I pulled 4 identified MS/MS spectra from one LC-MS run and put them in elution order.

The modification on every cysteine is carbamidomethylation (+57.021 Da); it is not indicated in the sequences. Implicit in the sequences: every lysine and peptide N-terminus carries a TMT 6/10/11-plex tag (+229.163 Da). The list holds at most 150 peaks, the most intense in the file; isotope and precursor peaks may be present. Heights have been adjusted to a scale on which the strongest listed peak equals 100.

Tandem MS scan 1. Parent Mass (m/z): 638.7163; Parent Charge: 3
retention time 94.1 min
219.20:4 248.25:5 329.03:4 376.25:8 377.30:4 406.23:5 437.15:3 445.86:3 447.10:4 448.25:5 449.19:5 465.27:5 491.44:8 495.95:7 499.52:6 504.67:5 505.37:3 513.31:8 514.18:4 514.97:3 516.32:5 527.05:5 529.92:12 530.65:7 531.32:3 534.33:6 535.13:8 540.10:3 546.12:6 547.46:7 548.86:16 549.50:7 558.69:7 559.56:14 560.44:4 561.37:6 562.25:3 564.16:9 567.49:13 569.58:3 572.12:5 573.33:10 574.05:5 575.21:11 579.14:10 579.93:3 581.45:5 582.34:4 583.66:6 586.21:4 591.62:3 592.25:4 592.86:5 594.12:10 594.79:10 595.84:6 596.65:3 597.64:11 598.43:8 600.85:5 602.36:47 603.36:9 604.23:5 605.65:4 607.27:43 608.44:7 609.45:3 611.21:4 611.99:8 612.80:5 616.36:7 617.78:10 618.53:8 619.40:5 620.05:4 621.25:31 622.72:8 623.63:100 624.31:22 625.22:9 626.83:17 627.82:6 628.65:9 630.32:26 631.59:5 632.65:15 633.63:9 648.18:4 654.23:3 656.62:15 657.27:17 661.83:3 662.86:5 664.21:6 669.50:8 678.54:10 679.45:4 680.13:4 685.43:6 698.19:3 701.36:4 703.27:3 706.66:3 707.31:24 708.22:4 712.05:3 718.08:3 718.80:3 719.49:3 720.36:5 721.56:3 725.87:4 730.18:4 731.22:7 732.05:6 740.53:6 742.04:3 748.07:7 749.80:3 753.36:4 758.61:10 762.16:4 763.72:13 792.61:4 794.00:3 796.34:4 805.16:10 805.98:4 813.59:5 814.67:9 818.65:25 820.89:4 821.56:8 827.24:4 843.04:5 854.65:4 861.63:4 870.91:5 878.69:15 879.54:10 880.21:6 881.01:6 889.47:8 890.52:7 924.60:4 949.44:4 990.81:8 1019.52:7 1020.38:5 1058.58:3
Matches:
  GRPLASLTASTAGITLR (confident)
Elemental formula: C80[13C]4H149N24[15N]O25
Matched intensity: 14%
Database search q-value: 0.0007
Taxon: Paratrimastix pyriformis
Order not shown by the fragments: G1-L7, S10-T11, T15-R17
Ions assigned:
m/z 513.31: b8 2+
m/z 548.86: b9 2+
m/z 559.56: y5
m/z 560.44: y5 isotope
m/z 630.32: y6
m/z 678.54: b12 2+
m/z 707.31: b13 2+
m/z 763.72: b14 2+
m/z 805.16: b15-H2O 2+
m/z 818.65: y8
m/z 889.47: y9
m/z 990.81: y10

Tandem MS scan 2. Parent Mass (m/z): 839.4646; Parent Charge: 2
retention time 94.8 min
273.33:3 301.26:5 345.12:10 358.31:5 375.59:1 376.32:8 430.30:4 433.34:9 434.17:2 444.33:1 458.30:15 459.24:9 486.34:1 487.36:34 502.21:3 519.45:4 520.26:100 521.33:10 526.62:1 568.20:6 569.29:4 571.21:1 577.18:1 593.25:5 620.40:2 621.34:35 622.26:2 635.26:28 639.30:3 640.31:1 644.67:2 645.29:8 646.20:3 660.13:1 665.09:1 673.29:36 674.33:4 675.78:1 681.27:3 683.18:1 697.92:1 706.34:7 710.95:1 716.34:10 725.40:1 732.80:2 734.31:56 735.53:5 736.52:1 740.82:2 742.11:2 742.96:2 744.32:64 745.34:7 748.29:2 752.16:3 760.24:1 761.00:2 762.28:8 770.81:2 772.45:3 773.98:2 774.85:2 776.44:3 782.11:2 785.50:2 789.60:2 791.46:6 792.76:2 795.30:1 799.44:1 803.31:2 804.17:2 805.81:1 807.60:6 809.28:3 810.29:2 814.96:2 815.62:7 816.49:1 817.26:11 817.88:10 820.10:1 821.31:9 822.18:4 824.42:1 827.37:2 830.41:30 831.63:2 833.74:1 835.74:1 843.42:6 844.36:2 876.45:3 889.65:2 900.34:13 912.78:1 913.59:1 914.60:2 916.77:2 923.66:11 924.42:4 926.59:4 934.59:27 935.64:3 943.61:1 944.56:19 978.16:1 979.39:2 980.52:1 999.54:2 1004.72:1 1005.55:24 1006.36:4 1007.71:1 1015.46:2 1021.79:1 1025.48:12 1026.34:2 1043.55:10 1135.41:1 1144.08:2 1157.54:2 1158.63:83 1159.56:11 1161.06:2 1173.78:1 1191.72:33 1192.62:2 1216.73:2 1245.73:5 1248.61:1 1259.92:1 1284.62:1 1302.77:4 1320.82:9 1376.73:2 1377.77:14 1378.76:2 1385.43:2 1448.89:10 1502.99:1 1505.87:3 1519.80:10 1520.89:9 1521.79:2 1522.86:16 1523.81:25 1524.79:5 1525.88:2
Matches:
  AGEWAVTVDSGK (confident)
Elemental formula: C69[13C]8H122N16[15N]2O23
Matched intensity: 62%
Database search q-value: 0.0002
Taxon: Paratrimastix pyriformis
Order not shown by the fragments: none
Ions assigned:
m/z 273.33: a1
m/z 301.26: b1
m/z 376.32: y1
m/z 433.34: y2
m/z 434.17: y2 isotope
m/z 487.36: b3
m/z 502.21: y3-H2O
m/z 520.26: y3
m/z 521.33: y3 isotope
m/z 635.26: y4
m/z 645.29: a4
m/z 673.29: b4
m/z 674.33: b4 isotope
m/z 716.34: a5 or y5-H2O
m/z 734.31: y5
m/z 744.32: b5
m/z 745.34: b5 isotope
m/z 830.41: parent-H2O 2+
m/z 843.42: b6
m/z 844.36: b6 isotope
m/z 926.59: b7-H2O
m/z 934.59: y7
m/z 935.64: y7 isotope
m/z 944.56: b7
m/z 1005.55: y8
m/z 1006.36: y8 isotope
m/z 1025.48: b8-H2O
m/z 1026.34: b8-H2O isotope
m/z 1043.55: b8
m/z 1158.63: b9
m/z 1159.56: b9 isotope
m/z 1191.72: y9
m/z 1192.62: y9 isotope
m/z 1245.73: b10
m/z 1320.82: y10
m/z 1377.77: y11
m/z 1378.76: y11 isotope

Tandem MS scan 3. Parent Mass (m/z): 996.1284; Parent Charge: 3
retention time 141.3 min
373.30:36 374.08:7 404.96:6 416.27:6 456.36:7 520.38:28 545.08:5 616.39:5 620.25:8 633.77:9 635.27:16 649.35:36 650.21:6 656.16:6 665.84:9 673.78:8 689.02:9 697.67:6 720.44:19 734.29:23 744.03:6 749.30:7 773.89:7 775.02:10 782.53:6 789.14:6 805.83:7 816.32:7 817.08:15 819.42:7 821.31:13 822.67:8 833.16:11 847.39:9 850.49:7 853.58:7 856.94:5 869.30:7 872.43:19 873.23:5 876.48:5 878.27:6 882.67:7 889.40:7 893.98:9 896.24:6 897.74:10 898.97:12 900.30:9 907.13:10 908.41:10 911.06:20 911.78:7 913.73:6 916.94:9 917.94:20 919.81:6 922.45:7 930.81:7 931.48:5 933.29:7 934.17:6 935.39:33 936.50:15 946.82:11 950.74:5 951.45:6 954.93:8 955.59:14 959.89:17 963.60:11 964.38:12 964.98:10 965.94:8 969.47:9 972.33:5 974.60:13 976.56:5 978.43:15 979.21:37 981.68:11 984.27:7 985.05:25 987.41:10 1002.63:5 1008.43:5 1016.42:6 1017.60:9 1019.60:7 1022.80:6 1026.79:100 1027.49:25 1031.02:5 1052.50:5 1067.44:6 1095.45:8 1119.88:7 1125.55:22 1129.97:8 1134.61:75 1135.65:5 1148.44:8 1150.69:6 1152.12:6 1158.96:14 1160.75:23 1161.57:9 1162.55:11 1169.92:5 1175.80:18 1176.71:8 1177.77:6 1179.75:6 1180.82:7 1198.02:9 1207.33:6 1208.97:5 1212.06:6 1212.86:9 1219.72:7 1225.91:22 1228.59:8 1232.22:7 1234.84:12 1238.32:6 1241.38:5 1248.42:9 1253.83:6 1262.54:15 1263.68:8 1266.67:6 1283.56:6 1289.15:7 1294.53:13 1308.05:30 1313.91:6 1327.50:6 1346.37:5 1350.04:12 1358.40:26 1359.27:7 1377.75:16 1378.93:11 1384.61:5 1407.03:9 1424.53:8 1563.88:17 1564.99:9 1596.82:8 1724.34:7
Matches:
  ILCAGGAFDQDWCDNVNTAEFTPR (confident)
Elemental formula: C126[13C]4H193N34[15N]O42S2
Matched intensity: 31%
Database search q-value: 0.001
Taxon: Paratrimastix pyriformis
Order not shown by the fragments: I1-L2, G5-F8, Q10-D11, C13-V16, N17-T18
Ions assigned:
m/z 373.30: y3
m/z 456.36: b2
m/z 520.38: y4
m/z 616.39: b3
m/z 649.35: y5
m/z 650.21: y5 isotope
m/z 720.44: y6
m/z 782.53: b12 2+
m/z 911.06: b14-H2O 2+
m/z 935.39: y8
m/z 936.50: y8 isotope
m/z 1017.60: y9-NH3 or b16-H2O 2+
m/z 1019.60: b8
m/z 1026.79: b16 2+
m/z 1134.61: b9
m/z 1135.65: b9 isotope
m/z 1150.69: y20 2+
m/z 1160.75: b19-H2O 2+
m/z 1358.40: b22 2+
m/z 1377.75: b11
m/z 1378.93: b11 isotope
m/z 1407.03: b23 2+
m/z 1563.88: b12
m/z 1564.99: b12 isotope

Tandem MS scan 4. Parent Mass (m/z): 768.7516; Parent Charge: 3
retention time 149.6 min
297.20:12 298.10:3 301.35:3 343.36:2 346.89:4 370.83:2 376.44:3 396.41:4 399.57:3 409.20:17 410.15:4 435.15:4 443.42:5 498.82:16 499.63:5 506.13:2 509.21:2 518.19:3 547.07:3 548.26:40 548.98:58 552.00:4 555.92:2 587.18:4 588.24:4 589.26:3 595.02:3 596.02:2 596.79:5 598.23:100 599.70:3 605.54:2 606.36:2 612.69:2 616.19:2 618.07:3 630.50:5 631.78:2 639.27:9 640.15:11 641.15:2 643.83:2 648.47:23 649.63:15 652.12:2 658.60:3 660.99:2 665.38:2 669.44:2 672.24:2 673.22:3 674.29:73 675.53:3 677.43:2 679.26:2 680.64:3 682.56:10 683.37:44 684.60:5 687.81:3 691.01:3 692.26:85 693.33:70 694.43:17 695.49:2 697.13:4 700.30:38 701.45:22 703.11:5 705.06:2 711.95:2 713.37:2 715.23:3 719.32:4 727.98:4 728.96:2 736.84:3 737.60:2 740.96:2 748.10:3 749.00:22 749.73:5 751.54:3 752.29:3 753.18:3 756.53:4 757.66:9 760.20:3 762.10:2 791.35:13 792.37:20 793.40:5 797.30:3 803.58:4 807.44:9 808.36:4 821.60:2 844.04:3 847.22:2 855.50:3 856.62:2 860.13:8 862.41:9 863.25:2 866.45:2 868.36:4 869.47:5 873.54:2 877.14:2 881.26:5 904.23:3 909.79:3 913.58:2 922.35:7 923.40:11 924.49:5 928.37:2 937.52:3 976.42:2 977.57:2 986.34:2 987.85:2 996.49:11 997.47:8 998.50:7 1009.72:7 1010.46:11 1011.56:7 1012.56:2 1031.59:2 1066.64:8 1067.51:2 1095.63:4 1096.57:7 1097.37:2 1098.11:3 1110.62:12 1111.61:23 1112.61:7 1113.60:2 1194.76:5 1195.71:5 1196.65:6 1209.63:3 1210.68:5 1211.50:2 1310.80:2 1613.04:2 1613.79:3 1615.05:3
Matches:
  LEDIPAQVVTSMVPWPHR (confident)
Elemental formula: C102[13C]4H167N26[15N]O28S
Matched intensity: 43%
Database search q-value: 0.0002
Taxon: Paratrimastix pyriformis
Order not shown by the fragments: L1-D3, P14-W15, P16-R18
Ions assigned:
m/z 409.20: y3
m/z 410.15: y3 isotope
m/z 498.82: b7 2+
m/z 548.26: b8 2+
m/z 587.18: b3
m/z 598.23: b9 2+
m/z 639.27: b10-H2O 2+
m/z 648.47: b10 2+
m/z 674.29: y5-H2O
m/z 692.26: y5
m/z 700.30: b4
m/z 701.45: b4 isotope
m/z 757.66: b12 2+
m/z 791.35: y6
m/z 797.30: b5
m/z 807.44: b13 2+
m/z 868.36: b6
m/z 922.35: y7
m/z 996.49: b7
m/z 997.47: b7 isotope
m/z 1095.63: b8
m/z 1110.62: y9
m/z 1194.76: b9
m/z 1209.63: y10

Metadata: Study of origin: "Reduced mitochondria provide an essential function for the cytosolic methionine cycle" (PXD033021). The sample comes from Paratrimastix pyriformis. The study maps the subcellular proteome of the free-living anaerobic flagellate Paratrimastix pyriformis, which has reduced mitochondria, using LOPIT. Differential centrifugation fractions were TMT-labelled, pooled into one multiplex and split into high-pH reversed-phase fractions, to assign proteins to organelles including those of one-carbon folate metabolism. The sample: material: cells; tmt channels: differential centrifugation subcellular fractions (LOPIT). Digestion enzyme: trypsin. Spectra were recorded on Orbitrap Fusion using CID fragmentation. Fragments were measured at unit resolution, so match them within 0.5 m/z.